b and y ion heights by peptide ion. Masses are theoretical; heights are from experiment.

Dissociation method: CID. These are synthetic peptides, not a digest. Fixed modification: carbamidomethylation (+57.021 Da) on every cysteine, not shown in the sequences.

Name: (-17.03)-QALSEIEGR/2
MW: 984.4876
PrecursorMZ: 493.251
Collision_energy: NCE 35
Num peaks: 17
175.1190 4 y1
183.0764 3 b2
232.1404 44 y2
296.1605 19 b3
302.1585 1 y5^2
345.6745 6 y6^2
361.1830 81 y3
383.1925 25 b4
402.2165 30 y7^2
437.7351 6 y8^2
474.2671 100 y4
512.2351 28 b5
603.3097 37 y5
625.3192 62 b6
690.3417 25 y6
754.3618 53 b7
811.3832 3 b8

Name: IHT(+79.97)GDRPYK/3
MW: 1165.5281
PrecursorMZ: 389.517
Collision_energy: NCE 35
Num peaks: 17
147.1128 6 y1
251.1503 42 b2
282.1686 39 y4^2
310.1761 5 y2
339.6821 8 y5^2
368.1928 52 y6^2
380.6605 31 b6^2
407.2289 12 y3
429.1869 15 b7^2
432.1643 6 b3
458.6999 26 y7^2
489.1857 2 b4
510.7186 43 b8^2
527.2293 100 y8^2
563.3300 4 y4
604.2126 10 b5
735.3784 2 y6

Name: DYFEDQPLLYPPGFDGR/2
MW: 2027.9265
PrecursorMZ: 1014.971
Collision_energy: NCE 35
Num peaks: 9
551.2573 2 y5
648.3100 2 y6
745.3628 100 y7
798.2941 4 b6
875.9254 1 y15^2
908.4261 24 y8
1121.5150 16 b9
1231.6470 10 y11
1284.5782 55 b10